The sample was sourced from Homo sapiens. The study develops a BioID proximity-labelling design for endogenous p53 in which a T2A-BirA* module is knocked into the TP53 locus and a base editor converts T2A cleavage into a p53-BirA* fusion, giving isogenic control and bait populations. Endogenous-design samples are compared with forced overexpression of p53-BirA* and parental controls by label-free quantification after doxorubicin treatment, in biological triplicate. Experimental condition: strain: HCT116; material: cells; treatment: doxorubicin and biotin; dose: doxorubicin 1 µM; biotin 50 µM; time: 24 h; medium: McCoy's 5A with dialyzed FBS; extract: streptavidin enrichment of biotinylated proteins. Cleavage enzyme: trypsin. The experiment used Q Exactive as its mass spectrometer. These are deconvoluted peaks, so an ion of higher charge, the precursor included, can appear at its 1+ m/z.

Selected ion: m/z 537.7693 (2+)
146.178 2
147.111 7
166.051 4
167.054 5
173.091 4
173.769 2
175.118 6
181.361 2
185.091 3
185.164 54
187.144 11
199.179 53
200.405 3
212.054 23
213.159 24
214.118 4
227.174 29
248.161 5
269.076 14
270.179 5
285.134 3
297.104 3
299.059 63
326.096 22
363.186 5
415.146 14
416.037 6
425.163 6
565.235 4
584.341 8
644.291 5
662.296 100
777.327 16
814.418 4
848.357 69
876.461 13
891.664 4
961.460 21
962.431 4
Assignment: ILADPSDDTK
Estimated confidence: 99%
Mods: none; Chemical formula: C45H75N11O19; Matched intensity: 53%; Backbone bonds with an ion: 8 of 9; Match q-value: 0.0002; Source protein: Epiplakin (EPPK1, P58107); Position in protein: 1717-1726; Measured neutral mass: 1073.524 Da; Order taken from the database: S6-D7
Peaks accounted for:
mz,ion
147.111,y1+
185.091,internal-PS
199.179,a2+
227.174,b2+
248.161,y2+
363.186,y3+
415.146,internal-DPSD
565.235,y5+
644.291,y6-H2O+
662.296,y6+
777.327,y7+
848.357,y8+
961.460,y9+